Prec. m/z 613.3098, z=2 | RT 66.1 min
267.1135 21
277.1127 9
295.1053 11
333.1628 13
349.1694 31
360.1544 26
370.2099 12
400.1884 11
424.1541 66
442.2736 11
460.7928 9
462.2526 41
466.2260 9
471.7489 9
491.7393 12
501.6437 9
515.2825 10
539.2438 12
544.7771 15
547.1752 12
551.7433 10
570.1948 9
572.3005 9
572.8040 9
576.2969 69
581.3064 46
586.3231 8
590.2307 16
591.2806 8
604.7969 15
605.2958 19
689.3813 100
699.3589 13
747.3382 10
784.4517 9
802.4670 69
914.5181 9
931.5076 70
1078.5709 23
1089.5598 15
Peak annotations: 349.1694 y(3) +SDK; 462.2526 y(4) +L; 576.2969 y(5) +N; 689.3813 y(6) +L; 802.4670 y(7) +I; 931.5076 y(8) +E; 1078.5709 y(9) +F; 295.1053 b(2) +M(+15.99)F; 424.1541 b(3) +E; 784.4517 y(7)-H2O; 360.1544 b(3)-CH4SO; 586.3231 b(5)-CH4SO; 747.3382 b(6)-NH3; 267.1135 a(2); 581.3064 prec-CH4SO++; 604.7969 prec-NH3++; 605.2958 prec-NH3++ iso1
Peptide matches: {"M(+15.99)FEILNLSDK": 0.99}
Bonds covered: 7 of 9

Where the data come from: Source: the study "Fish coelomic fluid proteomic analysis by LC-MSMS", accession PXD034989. The digestion used trypsin. The experiment used timsTOF Pro as its mass spectrometer.